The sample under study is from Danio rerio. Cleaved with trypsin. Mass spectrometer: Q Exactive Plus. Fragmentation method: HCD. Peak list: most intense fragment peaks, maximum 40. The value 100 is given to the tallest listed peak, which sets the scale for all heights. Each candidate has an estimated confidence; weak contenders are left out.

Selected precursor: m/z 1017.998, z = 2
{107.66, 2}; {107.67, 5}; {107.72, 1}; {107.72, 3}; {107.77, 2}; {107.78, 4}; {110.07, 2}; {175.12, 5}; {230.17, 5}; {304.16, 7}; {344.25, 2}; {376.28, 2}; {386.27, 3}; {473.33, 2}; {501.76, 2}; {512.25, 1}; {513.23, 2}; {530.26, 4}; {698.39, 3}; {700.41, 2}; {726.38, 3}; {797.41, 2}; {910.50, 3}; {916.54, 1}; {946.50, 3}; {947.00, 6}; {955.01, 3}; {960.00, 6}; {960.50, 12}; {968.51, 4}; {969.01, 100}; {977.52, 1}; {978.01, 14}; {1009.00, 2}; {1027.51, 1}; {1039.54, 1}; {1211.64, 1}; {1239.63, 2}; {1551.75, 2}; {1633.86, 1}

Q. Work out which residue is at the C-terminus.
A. R, that is, arginine.

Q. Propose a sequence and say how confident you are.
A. [+229.1629]-RWGS[+79.9663]AEELAPVPEER, probability 99%

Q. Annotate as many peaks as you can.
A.
y1: 175.12
y2: 304.16
y4: 530.26
y6: 726.38
y7: 797.41
y8: 910.50
y9: 1039.54
y11: 1239.63
b1: 386.27
y4-H2O: 512.25
y4-NH3: 513.23
y14-H3PO4: 1551.75
b4-H3PO4: 698.39
b7-H3PO4: 1027.51
b9-H3PO4: 1211.64
b13-H3PO4: 1633.86
prec-H3PO4^2: 969.01
prec-H2O^2: 1009.00
cleaved tag: 230.17